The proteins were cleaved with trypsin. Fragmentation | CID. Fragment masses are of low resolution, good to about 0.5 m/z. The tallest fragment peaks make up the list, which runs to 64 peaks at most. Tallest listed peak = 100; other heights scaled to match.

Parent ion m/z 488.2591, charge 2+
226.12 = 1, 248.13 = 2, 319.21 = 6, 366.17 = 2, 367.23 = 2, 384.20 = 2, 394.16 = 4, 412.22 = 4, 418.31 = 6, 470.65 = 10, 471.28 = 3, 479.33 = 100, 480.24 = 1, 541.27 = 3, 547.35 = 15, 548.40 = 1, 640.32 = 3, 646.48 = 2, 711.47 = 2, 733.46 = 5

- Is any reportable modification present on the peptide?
  No.

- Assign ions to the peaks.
  y2 at 248.13; y3 at 319.21; y4 at 418.31; y5 at 547.35; y6 at 646.48; y7 at 733.46; b2-NH3 at 226.12; b4-NH3 at 412.22; b5-NH3 at 541.27; b6-NH3 at 640.32; p-H2O(2+) at 479.33; y5+i at 548.40

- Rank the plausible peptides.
  1. QNSVEVATK (prob. 0.99)